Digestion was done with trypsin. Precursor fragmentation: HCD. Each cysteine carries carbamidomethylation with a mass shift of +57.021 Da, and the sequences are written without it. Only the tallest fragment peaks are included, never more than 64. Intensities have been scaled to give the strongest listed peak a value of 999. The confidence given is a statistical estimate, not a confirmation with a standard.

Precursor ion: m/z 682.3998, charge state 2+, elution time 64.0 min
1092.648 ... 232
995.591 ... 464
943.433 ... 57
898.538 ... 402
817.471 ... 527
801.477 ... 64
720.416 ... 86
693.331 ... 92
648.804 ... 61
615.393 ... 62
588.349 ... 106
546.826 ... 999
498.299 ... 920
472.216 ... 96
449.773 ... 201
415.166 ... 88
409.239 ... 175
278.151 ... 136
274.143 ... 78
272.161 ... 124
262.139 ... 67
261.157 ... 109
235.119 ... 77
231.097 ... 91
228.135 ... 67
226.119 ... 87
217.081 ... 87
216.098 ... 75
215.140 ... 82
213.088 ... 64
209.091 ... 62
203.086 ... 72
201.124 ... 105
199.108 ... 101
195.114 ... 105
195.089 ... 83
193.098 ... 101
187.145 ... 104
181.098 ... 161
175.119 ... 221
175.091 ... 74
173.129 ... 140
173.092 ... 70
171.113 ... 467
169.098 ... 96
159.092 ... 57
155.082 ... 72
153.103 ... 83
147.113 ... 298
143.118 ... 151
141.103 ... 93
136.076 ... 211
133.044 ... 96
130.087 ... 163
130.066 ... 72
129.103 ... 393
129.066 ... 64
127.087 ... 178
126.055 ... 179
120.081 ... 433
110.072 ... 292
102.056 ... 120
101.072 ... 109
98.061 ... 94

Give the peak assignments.
y1	147.113
y2	261.157
y8	898.538
y8^2+	449.773
y9	995.591
y9^2+	498.299
y10	1092.648
y10^2+	546.826
b2	171.113
b3	272.161
y1-H2O	129.103
y1-NH3	130.087
y11-H2O^2+	588.349
b2-H2O	153.103
a2	143.118
int(AT-H2O)	155.082
int(AT)	173.092
int(TP-H2O)	181.098
int(PP)	195.114
int(TP)	199.108
int(LN)	228.135
Q immonium	101.072

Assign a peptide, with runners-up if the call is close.
- VATPPPSVLQLNK (99%)

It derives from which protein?
Tensin-3 (TNS3, Q68CZ2), residues 1212 to 1224.

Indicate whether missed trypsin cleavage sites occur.
Missed sites: 0.

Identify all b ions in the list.
b2 and b3.